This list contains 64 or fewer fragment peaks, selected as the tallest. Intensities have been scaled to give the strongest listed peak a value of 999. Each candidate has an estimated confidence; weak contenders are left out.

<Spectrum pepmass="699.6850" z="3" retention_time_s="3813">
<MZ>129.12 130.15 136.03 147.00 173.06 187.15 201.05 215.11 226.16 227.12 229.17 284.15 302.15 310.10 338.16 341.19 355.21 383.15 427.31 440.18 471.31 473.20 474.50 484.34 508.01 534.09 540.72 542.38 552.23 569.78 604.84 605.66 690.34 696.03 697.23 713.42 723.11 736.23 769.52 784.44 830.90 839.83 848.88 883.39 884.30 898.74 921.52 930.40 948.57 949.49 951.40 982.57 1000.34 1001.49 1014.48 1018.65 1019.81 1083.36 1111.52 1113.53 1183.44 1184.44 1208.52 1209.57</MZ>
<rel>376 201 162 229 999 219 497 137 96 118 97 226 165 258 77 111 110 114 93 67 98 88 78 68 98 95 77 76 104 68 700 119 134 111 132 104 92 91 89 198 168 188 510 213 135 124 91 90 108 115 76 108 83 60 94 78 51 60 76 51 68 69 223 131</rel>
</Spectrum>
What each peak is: 147.00 = y1 +K, 310.10 = y2 +Y, 883.39 = y7, 982.57 = y8 +V, 1111.52 = y9 +E, 1208.52 = y10 +P, 604.84 = y10++, 784.44 = y13++ +EDD, 848.88 = y14++ +E, 898.74 = y15++ +V, 201.05 = b2 +SL, 302.15 = b3 +T, 129.12 = y1-H2O, 839.83 = y14-H2O++, 284.15 = b3-H2O, 383.15 = b4-H2O, 173.06 = a2, 736.23 = y6 or b13-H2O++, 136.03 = Imm-Y, 884.30 = y7 isotope, 1209.57 = y10 isotope
Best candidate: SLTVEEDDPEVFKQAVYK
How sure: very strong, 99%
Also possible: none
Modifications: none | Monoisotopic mass: 2096.0314 Da | Mass error: +0.9 ppm | Cleavages seen: 10 of 17 | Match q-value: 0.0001 | Precursor neutral mass: 2096.033 Da

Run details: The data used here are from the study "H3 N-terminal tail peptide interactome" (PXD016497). The sample material stems from Xenopus laevis. Conditions of this sample: material: egg extract; extract: biotinylated H3.3 N-terminal tail peptide pull-down, streptavidin beads. Enzyme: trypsin. The instrument in this experiment was Orbitrap Fusion; ions were fragmented by HCD. Low-resolution MS/MS; allow 0.5 m/z on fragment masses.